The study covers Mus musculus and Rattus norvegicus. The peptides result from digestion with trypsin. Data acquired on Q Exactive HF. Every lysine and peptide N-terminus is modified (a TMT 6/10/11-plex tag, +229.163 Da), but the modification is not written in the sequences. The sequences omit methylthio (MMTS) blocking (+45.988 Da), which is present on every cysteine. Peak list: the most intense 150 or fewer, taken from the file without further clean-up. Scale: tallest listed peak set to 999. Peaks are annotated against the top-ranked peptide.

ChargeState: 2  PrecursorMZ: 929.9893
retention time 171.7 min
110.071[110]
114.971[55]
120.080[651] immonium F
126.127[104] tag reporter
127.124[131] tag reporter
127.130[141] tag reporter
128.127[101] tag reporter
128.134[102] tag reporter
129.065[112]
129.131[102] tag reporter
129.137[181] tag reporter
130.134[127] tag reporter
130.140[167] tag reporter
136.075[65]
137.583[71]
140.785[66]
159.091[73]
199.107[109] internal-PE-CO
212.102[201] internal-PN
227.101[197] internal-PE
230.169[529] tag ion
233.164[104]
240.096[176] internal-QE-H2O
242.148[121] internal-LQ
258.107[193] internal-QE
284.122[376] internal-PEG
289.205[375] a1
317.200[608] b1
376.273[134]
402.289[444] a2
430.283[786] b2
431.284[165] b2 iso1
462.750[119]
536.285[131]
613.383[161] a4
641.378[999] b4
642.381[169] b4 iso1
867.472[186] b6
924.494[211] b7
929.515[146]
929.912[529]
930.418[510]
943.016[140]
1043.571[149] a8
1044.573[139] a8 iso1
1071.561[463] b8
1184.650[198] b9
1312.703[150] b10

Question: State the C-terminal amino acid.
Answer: L/I (leucine or isoleucine).

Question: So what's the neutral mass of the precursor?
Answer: 1857.964 Da. Working: subtract the proton mass 1.00728 from the m/z, then multiply by 2.

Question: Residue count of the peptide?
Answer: Residues: 15.

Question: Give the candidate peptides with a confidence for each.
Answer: SLPNPEGFLQEQSAI (high, 99%)

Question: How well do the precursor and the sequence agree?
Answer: Calc. m/z 929.9910, error -1.9 ppm.